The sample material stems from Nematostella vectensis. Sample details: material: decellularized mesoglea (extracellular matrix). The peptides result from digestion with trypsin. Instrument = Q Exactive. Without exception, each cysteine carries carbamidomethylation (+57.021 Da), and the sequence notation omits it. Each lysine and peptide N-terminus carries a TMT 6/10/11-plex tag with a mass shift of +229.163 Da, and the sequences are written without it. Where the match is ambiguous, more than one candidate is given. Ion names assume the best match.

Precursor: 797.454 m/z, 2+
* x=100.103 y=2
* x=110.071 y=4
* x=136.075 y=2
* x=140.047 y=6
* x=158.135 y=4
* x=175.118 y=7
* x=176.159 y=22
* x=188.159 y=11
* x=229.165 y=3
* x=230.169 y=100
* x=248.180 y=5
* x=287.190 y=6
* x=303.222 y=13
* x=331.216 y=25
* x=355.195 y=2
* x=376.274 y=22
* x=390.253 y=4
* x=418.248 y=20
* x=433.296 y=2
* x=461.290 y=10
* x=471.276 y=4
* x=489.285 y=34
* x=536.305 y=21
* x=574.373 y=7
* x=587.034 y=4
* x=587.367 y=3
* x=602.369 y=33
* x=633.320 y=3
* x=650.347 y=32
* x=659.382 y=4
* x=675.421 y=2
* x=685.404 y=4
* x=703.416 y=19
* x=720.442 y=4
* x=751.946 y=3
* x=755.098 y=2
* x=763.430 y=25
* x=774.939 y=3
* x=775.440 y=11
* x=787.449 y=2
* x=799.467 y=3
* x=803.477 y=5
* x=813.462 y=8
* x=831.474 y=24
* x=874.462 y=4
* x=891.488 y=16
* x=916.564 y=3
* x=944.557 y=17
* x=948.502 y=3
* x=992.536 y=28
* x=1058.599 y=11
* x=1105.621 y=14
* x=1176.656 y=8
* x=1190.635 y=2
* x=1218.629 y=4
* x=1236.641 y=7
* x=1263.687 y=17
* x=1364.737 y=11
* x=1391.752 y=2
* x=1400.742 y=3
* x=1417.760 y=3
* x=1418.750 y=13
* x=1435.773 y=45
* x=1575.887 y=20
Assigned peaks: 230.17 -> intact tag, 303.22 -> a1, 331.22 -> b1, 376.27 -> y1, 390.25 -> a2, 418.25 -> b2, 461.29 -> a3, 471.28 -> b3-H2O, 489.29 -> b3, 536.31 -> y2, 574.37 -> a4, 602.37 -> b4, 633.32 -> y3-NH3, 650.35 -> y3, 675.42 -> a5, 685.40 -> b5-H2O, 703.42 -> b5, 763.43 -> y4, 803.48 -> a6, 813.46 -> b6-H2O, 831.47 -> b6, 874.46 -> y5-NH3, 891.49 -> y5, 916.56 -> a7, 944.56 -> b7, 992.54 -> y6, 1058.60 -> b8, 1105.62 -> y7, 1176.66 -> y8, 1190.64 -> a9, 1218.63 -> b9, 1263.69 -> y9
Leading candidate: TSALTQLNCK
P(correct): 0.99
Also possible: none
Mods: only the fixed ones; Intensity explained: 71%; Species: Nematostella vectensis; Measured neutral mass: 1592.893 Da; Residues the ladder does not order: none